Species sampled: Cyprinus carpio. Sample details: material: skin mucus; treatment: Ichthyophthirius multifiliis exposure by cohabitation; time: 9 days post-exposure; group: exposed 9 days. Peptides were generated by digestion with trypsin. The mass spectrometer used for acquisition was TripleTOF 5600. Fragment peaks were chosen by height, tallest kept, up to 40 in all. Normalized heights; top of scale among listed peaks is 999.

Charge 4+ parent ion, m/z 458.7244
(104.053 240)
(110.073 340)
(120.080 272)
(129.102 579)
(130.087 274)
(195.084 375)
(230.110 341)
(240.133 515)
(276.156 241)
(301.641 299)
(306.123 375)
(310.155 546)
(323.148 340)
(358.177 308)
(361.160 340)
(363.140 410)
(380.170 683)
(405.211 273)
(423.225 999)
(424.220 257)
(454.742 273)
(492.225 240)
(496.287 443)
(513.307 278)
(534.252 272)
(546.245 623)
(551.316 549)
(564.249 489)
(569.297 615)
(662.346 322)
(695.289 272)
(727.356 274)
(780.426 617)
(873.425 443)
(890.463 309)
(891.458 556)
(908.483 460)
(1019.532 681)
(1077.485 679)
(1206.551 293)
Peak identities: 276.156 y2, 423.225 y3, 551.316 y4, 780.426 y6, 908.483 y7, 454.742 y7++, 569.297 y9++, 323.148 b3, 380.170 b4, 564.249 b6, 695.289 b7, 129.102 y1-H2O, 130.087 y1-NH3, 405.211 y3-H2O, 662.346 y5-NH3, 890.463 y7-H2O, 891.458 y7-NH3, 1019.532 y8-NH3, 306.123 b3-NH3, 363.140 b4-NH3, 230.110 b5-H2O++, 546.245 b6-H2O, 104.053 imm(M), 110.073 imm(H), 120.080 imm(F)
Rank 1: GQHGPSMTQQTQKFEK (confidence 99%)
PTMs: none | Calculated mass: 1830.8683 Da | Share of listed intensity explained: 67% | Bond coverage: 9 of 15 | Order not fixed by the main ion series: G1-H3, P5-S6, T8-Q9, T11-Q12, E15-K16